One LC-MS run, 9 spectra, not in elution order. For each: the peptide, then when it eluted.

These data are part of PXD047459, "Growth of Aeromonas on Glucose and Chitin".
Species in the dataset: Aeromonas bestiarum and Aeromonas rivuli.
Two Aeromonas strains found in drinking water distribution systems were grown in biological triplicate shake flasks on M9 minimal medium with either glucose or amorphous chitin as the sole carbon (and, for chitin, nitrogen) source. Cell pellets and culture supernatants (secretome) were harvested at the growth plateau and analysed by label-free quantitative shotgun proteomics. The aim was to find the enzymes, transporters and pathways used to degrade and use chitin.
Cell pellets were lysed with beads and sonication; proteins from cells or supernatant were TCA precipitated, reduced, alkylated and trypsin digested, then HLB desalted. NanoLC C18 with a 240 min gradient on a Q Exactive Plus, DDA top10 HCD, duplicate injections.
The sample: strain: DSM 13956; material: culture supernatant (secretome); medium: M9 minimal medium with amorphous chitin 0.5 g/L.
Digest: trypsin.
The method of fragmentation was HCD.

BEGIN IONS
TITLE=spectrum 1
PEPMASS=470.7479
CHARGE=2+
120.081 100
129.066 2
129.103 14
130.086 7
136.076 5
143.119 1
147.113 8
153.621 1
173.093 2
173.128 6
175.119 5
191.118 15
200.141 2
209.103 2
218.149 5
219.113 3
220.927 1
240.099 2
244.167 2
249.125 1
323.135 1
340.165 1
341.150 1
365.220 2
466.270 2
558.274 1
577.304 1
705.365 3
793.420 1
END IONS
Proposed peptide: FAQQTFAK
Match probability: 0.99
Labelled peaks:
120.08 → Imm-F
129.10 → y1-H2O
130.09 → y1-NH3
147.11 → y1
191.12 → a2
200.14 → y2-H2O
218.15 → y2
219.11 → b2
249.13 → int. TF
365.22 → y3
466.27 → y4
558.27 → b5-H2O
577.30 → y5-NH3
705.37 → y6-NH3
793.42 → y7
Elution time: 8.4 minutes

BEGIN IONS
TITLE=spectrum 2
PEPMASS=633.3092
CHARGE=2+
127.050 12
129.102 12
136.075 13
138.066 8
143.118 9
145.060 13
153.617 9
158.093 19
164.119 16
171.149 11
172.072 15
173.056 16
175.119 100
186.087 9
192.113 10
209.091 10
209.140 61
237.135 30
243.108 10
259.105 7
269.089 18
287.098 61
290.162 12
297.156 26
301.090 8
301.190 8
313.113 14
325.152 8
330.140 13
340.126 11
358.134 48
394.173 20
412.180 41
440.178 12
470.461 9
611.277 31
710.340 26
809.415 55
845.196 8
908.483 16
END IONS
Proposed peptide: DGNAVVVGYTDR
Match probability: 0.99
Labelled peaks:
136.08 → Imm-Y
145.06 → a2
158.09 → y1-NH3
172.07 → int. GN
173.06 → b2
175.12 → y1
186.09 → int. NA
243.11 → int. GNA
259.11 → a3
269.09 → b3-H2O
287.10 → b3
330.14 → a4
340.13 → b4-H2O
358.13 → b4
440.18 → b5-NH3
611.28 → y5
710.34 → y6
809.42 → y7
908.48 → y8
Elution time: 23.5 minutes

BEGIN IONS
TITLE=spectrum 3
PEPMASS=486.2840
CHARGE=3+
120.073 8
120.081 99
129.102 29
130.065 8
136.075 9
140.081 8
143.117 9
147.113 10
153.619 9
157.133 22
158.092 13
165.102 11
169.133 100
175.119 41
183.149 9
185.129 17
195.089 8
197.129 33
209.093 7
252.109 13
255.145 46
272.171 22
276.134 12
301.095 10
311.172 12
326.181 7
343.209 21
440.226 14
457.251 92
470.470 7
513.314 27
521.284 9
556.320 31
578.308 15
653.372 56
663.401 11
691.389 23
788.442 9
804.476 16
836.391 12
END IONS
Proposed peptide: LGVNHGLLPVNAPR
Match probability: 0.99
Labelled peaks:
143.12 → a2
158.09 → y1-NH3
169.13 → int. PV-CO
175.12 → y1
195.09 → int. HG
197.13 → int. PV
252.11 → int. NH
255.15 → y2-NH3
272.17 → y2
311.17 → int. PVN
326.18 → y3-NH3
343.21 → y3
440.23 → y4-NH3
457.25 → y4
521.28 → b5
556.32 → y5
578.31 → b6
653.37 → y6
691.39 → b7
804.48 → b8
Elution time: 33.9 minutes

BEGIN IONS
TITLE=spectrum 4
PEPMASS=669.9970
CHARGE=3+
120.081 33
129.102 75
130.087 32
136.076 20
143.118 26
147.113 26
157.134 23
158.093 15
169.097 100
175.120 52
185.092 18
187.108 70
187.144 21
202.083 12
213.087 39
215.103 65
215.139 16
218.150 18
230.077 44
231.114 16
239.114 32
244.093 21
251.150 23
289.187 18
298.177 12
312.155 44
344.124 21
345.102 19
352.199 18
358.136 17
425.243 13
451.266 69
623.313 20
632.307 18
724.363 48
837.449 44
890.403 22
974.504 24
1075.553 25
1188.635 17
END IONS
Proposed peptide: VDNDQFTITHLTGDLYR
Match probability: 0.99
Labelled peaks:
120.08 → Imm-F
136.08 → Imm-Y
158.09 → y1-NH3
175.12 → y1
187.11 → a2
187.14 → int. TI-CO
202.08 → int. DN-CO
215.10 → b2
215.14 → int. TI
230.08 → int. DN
239.11 → int. TH
244.09 → int. DQ
251.15 → int. HL
345.10 → int. DND
352.20 → int. ITH
358.14 → int. NDQ
451.27 → y3
623.31 → y5
724.36 → y6
837.45 → y7
974.50 → y8
1075.55 → y9
1188.64 → y10
Elution time: 73.0 minutes

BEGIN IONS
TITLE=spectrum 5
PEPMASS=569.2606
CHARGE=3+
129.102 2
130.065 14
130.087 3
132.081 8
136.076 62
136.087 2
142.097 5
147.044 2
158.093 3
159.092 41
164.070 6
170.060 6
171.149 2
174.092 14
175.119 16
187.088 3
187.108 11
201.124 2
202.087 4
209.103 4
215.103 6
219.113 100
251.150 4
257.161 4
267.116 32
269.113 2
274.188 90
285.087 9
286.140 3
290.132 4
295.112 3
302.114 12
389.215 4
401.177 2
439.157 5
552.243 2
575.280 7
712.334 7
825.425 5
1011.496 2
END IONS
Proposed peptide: YMWDVADLHADDVR
Match probability: 0.99
Labelled peaks:
136.08 → Imm-Y
158.09 → y1-NH3
159.09 → Imm-W
175.12 → y1
187.11 → int. DV-CO
209.10 → int. HA
215.10 → int. DV
251.15 → int. LH
257.16 → y2-NH3
267.12 → a2
274.19 → y2
286.14 → int. DVA
295.11 → b2
302.11 → int. WD
389.22 → y3
439.16 → int. HADD
575.28 → y5
712.33 → y6
825.43 → y7
1011.50 → y9
Elution time: 68.1 minutes

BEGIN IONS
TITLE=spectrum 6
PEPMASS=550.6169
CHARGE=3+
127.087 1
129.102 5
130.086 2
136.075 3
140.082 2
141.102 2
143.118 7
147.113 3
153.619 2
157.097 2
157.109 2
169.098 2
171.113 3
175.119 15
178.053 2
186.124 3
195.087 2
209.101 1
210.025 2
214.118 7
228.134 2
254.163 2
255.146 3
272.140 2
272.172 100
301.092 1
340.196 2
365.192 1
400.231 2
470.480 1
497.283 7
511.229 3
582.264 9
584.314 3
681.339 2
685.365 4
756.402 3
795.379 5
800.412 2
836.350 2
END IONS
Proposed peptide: HGGSTAAVNVATSPAGRP
Match probability: 0.99
Labelled peaks:
141.10 → int. PA-CO
143.12 → int. AV-CO
169.10 → int. PA
171.11 → int. AV
186.12 → int. VN-CO
195.09 → b2
214.12 → int. VN
254.16 → y2-H2O
255.15 → y2-NH3
272.17 → y2
400.23 → y4
497.28 → y5
511.23 → b6
582.26 → b7
584.31 → y6
681.34 → b8
685.37 → y7
756.40 → y8
795.38 → b9
Elution time: 8.8 minutes

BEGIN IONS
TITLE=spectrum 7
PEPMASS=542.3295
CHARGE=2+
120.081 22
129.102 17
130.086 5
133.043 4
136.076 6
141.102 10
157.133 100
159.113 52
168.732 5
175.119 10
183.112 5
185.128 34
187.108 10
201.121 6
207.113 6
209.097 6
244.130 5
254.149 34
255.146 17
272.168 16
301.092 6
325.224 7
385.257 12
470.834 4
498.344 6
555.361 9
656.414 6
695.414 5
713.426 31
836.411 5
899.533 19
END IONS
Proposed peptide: ALSVGTGILPR
Match probability: 0.99
Labelled peaks:
157.13 → a2
159.11 → int. SV-CO
175.12 → y1
183.11 → int. LS-H2O
185.13 → b2
187.11 → int. SV
201.12 → int. LS
244.13 → int. SVG
254.15 → b3-H2O
255.15 → y2-NH3
272.17 → y2
385.26 → y3
498.34 → y4
555.36 → y5
656.41 → y6
695.41 → y7-H2O
713.43 → y7
899.53 → y9
Elution time: 43.2 minutes

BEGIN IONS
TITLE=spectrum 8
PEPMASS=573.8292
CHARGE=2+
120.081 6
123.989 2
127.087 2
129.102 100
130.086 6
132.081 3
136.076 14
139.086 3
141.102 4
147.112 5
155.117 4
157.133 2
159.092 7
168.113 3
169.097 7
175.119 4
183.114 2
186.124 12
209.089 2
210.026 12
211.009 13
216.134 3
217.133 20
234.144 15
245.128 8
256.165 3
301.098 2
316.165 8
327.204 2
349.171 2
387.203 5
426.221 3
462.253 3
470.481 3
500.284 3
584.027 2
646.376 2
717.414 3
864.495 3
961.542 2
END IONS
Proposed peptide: GKPFAALLDSK
Match probability: 0.99
Labelled peaks:
120.08 → Imm-F
129.10 → y1-H2O
130.09 → y1-NH3
147.11 → y1
168.11 → b2-H2O
169.10 → b2-NH3
186.12 → b2
216.13 → y2-H2O
234.14 → y2
256.17 → int. AAL
316.17 → int. PFA
349.17 → y3
387.20 → int. PFAA
462.25 → y4
500.28 → int. PFAAL
646.38 → y6
717.41 → y7
961.54 → y9
Elution time: 29.9 minutes

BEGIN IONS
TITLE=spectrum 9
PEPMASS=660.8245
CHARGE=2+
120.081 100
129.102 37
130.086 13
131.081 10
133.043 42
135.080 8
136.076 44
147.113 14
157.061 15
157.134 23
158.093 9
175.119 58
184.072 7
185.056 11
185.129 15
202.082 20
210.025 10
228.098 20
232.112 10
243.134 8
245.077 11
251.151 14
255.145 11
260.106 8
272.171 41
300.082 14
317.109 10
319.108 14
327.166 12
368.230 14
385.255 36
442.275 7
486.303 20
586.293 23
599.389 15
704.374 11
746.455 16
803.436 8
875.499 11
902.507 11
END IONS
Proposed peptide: SNDEEFLTPLR
Match probability: 0.99
Labelled peaks:
120.08 → Imm-F
158.09 → y1-NH3
175.12 → y1
184.07 → b2-H2O
185.06 → b2-NH3
202.08 → b2
245.08 → int. DE
300.08 → b3-NH3
317.11 → b3
368.23 → y3-NH3
385.26 → y3
486.30 → y4
599.39 → y5
746.46 → y6
875.50 → y7
Elution time: 48.7 minutes